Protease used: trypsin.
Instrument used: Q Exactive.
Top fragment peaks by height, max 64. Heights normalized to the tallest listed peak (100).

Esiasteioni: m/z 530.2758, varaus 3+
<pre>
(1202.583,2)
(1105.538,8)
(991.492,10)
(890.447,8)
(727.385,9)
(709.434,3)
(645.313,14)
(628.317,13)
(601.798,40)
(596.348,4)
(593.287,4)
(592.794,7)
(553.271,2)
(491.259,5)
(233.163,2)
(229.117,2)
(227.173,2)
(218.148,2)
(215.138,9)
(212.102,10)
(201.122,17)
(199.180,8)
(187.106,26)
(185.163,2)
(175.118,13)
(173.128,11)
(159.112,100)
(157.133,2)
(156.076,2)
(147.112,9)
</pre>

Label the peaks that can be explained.
y1 +K 147.112 | y2 +A 218.148 | y4 +SW 491.259 | y5 +H 628.317 | y6 +V 727.385 | y7 +Y 890.447 | y8 +T 991.492 | y9 +N 1105.538 | y9^2 553.271 | y10 +P 1202.583 | y10^2 601.798 | y11^2 +S 645.313 | b2 +SV 187.106 | y2-NH3 201.122 | y10-H2O^2 592.794 | a2 159.112 | int. PN 212.102

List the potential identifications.
#1 SVISPNTYVHSWAK | confident, 99%

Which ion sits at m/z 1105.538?
For m/z 1105.538, the assignment is y9: the last 9 residues (NTYVHSWAK), charge 1+.

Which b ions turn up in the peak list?
b2.